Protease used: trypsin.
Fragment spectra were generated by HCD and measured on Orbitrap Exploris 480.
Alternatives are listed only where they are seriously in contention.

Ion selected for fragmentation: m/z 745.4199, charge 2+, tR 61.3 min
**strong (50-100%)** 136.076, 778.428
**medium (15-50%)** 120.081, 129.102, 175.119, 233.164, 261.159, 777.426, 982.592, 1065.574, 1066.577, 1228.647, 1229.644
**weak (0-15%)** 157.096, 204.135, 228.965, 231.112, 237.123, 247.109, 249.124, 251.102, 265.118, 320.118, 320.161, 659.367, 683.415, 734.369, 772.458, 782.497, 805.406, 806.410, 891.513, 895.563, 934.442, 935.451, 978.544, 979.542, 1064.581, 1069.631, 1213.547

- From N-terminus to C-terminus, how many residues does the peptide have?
  Number of residues: 14.

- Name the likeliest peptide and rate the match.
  {"GVYTSPLLNIEVGK": 0.99}

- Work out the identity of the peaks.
  204.135 y2
659.367 y6
772.458 y7
982.592 y9
1069.631 y10
157.096 b2
320.161 b3
129.102 a2
136.076 Imm-Y

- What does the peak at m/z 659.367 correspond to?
  mz=659.367; ion=y6; description=the last 6 residues (NIEVGK), charge 1+

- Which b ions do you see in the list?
  b2 and b3.

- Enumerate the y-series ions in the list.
  y2, y6, y7, y9 and y10.